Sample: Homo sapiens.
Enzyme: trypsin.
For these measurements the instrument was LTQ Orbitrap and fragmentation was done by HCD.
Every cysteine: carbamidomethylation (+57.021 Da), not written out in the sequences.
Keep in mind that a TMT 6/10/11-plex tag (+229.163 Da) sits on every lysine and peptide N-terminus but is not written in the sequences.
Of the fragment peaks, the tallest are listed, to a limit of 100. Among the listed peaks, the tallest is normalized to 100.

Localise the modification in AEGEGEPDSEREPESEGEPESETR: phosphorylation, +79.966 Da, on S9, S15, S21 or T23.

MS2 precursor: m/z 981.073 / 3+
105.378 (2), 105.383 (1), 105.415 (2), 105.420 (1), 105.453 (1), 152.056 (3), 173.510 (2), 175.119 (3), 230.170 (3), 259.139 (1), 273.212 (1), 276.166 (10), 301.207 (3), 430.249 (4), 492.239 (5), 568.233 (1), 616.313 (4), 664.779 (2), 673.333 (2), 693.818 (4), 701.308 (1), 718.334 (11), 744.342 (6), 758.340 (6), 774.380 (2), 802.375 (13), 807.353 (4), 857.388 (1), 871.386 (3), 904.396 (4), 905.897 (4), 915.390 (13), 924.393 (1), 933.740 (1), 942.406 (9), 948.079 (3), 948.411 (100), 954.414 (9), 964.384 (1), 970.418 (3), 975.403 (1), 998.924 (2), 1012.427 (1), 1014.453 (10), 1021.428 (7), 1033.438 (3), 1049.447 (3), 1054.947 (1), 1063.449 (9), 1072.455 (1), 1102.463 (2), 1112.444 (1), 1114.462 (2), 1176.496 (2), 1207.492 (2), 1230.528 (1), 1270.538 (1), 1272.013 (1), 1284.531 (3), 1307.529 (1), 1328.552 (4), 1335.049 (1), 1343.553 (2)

The observation of b11^2 at 693.818, b12^2 at 758.340 and b14^2 at 871.386 is consistent with S15 and inconsistent with S9. Placement on S15 fits y4 at 492.239, y6 at 718.334 and y8 at 904.396; placement on S21 does not. y2 at 276.166, y4 at 492.239 and y6 at 718.334: consistent with S15, not with T23. So it is S15: AEGEGEPDSEREPES[Phospho]EGEPESETR.

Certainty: high
Fragment assignments: y1 at 175.119, cleaved tag at 230.170, y2-NH3 at 259.139, a1 at 273.212, y2 at 276.166, b1 at 301.207, b2 at 430.249, y4 at 492.239, b4 at 616.313, y12-H3PO4^2 at 664.779, b5 at 673.333, b11^2 at 693.818, y6-NH3 at 701.308, y6 at 718.334, b12^2 at 758.340, a6 at 774.380, b6 at 802.375, y14-H3PO4^2 at 807.353, b14^2 at 871.386, y8 at 904.396, b15-H3PO4^2 at 905.897, y16-H3PO4^2 at 915.390, parent-H3PO4^3 at 948.411, y16^2 at 964.384, b16-H3PO4^2 at 970.418, parent-NH3^3 at 975.403, b17-H3PO4^2 at 998.924, b8 at 1014.453, y18-H3PO4^2 at 1021.428, y9 at 1033.438, b18-H3PO4^2 at 1063.449, y10-H3PO4 at 1102.463, b18^2 at 1112.444, y20-H3PO4^2 at 1114.462, b20-H3PO4^2 at 1176.496, y22-H3PO4^2 at 1207.492, b10 at 1230.528, y23-H3PO4^2 at 1272.013, b22-H3PO4^2 at 1284.531, y12-H3PO4 at 1328.552, b23-H3PO4^2 at 1335.049